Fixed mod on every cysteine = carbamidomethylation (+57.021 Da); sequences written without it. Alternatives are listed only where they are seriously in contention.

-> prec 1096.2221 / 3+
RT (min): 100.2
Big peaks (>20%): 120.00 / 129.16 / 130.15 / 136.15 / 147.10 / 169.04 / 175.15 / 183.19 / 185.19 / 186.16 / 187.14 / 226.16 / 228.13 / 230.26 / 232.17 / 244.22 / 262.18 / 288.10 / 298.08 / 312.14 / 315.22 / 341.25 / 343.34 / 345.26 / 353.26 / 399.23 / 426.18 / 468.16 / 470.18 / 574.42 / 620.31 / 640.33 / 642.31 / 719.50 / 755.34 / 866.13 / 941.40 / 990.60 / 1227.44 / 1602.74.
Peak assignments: 129.16 -> y1-H2O | 147.10 -> y1 | 175.15 -> y3++ | 244.22 -> b2 | 262.18 -> y2 | 620.31 -> y6 | 642.31 -> b6 | 719.50 -> y7 | 755.34 -> b7 | 866.13 -> y17++ | 941.40 -> b9 | 990.60 -> y10 | 1227.44 -> b12 | 1602.74 -> y16
Potential peptides:
1) KDLGLDLADNTADVDKPLSDSLAEAVTGLSDK, probability 90%
Molecular formula: C139H232N36O55
Monoisotopic mass: 3285.6464 Da
Precursor mass error: -0.6 ppm
Cleavages seen: 13 of 31
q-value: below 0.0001
From protein: Uncharacterized protein (SPN3US_0169, G5DER2)
Location: 463-494
Species: Salmonella phage
Measured neutral mass: 3285.644 Da
Order not fixed by the main ion series: K1-D2, L3-D6, A8-D9, N10-A12, D13-D15, P17-L22, A23-A25, T27-L29

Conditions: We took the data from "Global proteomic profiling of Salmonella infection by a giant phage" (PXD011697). Organism: Salmonella phage SPN3US. Experimental condition: material: cells; medium: M9CA medium with glucose. The digestion used trypsin. The data come from Orbitrap Fusion Lumos. Fragment masses are of low resolution, good to about 0.5 m/z.